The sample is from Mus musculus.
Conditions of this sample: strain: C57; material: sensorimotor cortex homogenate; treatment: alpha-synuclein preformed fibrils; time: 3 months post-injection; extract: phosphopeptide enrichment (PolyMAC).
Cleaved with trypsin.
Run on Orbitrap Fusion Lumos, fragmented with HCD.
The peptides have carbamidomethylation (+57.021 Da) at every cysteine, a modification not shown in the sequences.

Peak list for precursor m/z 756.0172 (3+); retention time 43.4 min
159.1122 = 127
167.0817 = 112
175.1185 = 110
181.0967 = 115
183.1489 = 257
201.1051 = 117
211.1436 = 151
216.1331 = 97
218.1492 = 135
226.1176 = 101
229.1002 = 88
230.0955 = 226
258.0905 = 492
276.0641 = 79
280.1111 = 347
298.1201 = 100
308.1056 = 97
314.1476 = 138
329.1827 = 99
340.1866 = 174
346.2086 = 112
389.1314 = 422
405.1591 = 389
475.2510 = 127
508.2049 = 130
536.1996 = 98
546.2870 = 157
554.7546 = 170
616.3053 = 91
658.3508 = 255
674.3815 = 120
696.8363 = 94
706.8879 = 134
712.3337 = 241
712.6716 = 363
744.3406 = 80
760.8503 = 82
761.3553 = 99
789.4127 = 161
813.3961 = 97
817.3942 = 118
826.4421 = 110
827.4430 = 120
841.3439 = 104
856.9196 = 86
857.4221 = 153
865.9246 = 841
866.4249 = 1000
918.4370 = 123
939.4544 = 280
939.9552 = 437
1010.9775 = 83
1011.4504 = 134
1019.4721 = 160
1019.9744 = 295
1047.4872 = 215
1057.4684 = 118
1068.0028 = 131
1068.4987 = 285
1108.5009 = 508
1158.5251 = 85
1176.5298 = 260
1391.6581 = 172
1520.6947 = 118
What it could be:
- MPCFPIESKEEEDKAEQAK (99%)
Modified residues: only the fixed ones
Elemental formula: C96H152N24O35S2
Matched intensity: 64%
Bond coverage: 16 of 18
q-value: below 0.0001
Protein match: Microtubule-associated protein 2 (Map2, P20357)
Protein's organism: Mus musculus
Fragment matches:
ion	m/z
y2	218.1492
y3	346.2086
y4	475.2510
y5	546.2870
y6	674.3815
y7	789.4127
y8	918.4370
y9	1047.4872
y10	1176.5298
y12	1391.6581
y13	1520.6947
y13^2+	760.8503
y14^2+	817.3942
y15^2+	865.9246
y16^2+	939.4544
y17^2+	1019.4721
y18^2+	1068.0028
y18^3+	712.3337
b2	229.1002
b3	389.1314
b4	536.1996
y3-NH3	329.1827
y10-H2O	1158.5251
y15-H2O^2+	856.9196
y15-NH3^2+	857.4221
y17-NH3^2+	1010.9775
a2	201.1051
a4	508.2049
PIE internal	340.1866
PCF internal	405.1591
PCFPIE internal	744.3406
y18^3+ 13C	712.6716
y13^2+ 13C	761.3553
y15^2+ 13C	866.4249
y16^2+ 13C	939.9552
y17^2+ 13C	1019.9744
y18^2+ 13C	1068.4987